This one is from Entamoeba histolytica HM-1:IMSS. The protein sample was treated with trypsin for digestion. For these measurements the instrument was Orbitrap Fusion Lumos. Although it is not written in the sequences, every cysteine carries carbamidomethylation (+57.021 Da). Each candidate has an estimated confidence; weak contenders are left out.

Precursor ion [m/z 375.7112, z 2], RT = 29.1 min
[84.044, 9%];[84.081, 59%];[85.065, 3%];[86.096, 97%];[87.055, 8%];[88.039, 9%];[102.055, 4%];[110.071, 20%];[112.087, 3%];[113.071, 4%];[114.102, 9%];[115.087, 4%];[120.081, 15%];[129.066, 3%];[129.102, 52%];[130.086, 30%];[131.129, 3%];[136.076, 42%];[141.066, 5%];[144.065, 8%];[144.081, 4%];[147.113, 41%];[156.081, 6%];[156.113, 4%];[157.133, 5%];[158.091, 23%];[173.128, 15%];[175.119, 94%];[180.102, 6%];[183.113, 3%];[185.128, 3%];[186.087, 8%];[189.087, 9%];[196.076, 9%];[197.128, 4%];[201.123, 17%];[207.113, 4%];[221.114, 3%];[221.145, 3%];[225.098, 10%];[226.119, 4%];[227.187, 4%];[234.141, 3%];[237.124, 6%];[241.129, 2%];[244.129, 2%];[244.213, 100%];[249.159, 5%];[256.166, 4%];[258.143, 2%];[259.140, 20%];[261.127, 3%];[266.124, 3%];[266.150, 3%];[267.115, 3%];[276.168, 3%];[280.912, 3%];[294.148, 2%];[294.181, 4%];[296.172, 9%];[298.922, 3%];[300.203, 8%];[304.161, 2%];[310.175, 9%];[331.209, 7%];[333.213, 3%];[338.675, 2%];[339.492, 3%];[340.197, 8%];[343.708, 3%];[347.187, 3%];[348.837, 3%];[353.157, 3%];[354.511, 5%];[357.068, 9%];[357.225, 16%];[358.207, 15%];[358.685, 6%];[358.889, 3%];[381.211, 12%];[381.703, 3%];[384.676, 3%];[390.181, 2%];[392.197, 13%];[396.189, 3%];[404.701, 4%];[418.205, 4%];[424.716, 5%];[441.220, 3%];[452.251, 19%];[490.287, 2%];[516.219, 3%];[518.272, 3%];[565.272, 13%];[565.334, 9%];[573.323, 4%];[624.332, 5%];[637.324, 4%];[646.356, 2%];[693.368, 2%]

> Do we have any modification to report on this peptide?
Nope.

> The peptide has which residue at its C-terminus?
The residue is lysine (K).

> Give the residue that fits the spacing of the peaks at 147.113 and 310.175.
The step is 163.062; tyrosine (Y) has residue mass 163.063 and matches it.

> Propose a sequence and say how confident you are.
NAIAAYK [strong, 95%]

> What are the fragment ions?
84.081 (K-17 immonium); 86.096 (L/I immonium); 87.055 (a1); 129.102 (y1-18); 130.086 (y1-17); 136.076 (Y immonium); 147.113 (y1); 158.091 (a2); 186.087 (b2); 256.166 (int. AIA); 310.175 (y2); 381.211 (y3); 452.251 (y4); 565.334 (y5)

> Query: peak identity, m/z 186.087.
m/z 186.087 is due to b2, that is, the first 2 residues (NA), charge 1+.

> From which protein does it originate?
60S ribosomal protein L26, putative (EHI_152570, C4LSU3), residues 198 to 204; number of other genes with the same peptide: 1.